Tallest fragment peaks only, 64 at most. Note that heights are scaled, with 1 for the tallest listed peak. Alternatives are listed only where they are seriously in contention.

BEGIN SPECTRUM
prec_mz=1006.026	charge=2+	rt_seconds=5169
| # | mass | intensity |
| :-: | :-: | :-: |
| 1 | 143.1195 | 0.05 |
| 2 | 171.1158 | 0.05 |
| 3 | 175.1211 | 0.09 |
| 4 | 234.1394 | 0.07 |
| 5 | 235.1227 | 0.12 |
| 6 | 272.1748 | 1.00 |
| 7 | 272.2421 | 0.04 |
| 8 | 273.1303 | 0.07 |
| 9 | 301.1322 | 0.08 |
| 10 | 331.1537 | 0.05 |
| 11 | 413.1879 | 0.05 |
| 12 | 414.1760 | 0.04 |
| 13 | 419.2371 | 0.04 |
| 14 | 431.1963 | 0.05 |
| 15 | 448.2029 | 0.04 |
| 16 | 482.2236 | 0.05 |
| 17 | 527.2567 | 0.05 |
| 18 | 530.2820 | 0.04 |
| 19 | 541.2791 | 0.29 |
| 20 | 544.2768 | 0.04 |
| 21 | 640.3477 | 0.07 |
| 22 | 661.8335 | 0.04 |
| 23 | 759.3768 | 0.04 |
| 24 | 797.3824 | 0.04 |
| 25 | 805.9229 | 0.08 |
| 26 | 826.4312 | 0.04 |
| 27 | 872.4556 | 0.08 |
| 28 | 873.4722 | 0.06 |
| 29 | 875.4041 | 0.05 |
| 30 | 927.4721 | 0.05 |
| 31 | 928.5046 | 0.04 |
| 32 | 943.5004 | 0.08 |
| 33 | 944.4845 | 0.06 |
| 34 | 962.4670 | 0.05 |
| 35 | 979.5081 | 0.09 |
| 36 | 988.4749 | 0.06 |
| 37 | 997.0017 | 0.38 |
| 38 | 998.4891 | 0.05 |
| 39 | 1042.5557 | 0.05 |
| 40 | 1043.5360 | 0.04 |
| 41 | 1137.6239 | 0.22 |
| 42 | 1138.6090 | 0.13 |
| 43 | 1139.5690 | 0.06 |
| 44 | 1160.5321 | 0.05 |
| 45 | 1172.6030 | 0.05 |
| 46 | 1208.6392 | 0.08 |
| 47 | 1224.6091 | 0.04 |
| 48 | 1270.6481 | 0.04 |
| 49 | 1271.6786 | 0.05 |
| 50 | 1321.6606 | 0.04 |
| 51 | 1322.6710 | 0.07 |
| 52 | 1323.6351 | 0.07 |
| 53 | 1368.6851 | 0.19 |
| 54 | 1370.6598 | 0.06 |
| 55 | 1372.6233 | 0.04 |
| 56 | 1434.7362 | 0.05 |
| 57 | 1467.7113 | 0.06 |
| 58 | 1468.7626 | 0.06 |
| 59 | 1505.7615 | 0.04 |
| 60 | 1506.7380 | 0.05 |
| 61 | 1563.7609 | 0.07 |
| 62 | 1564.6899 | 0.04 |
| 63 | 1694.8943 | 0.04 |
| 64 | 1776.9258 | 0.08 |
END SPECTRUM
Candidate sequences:
* ISASNAVC[Carbamidomethyl]APLTWVPGDPR [99%]
PTMs: carbamidomethylation on C8
Molecular formula: C88H139N25O27S
Intensity explained: 47%
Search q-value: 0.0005
From protein: Mediator of RNA polymerase II transcription subunit 4 (MED4, Q9NPJ6)
Organism: Homo sapiens
Neutral mass: 2010.037 Da
Residues the ladder does not order: I1-A6, C8-A9, P10-L11, P15-D17
Fragment ions:
175.1211 y1
272.1748 y2
541.2791 y5
640.3477 y6
826.4312 y7
927.4721 y8
1137.6239 y10
1368.6851 y12
544.2768 b6
527.2567 b6-NH3
997.0017 p-H2O^2
143.1195 AV-CO internal
171.1158 AV internal

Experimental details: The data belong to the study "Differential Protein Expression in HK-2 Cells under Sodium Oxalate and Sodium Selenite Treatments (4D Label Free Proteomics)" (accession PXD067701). The biological source of the sample is Homo sapiens. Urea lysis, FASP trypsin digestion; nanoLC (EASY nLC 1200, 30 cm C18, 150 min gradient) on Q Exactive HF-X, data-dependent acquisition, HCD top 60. Recorded for this sample: strain: HK-2; material: cells; treatment: sodium oxalate. Digestion of the proteins employed trypsin. Precursor fragmentation: HCD.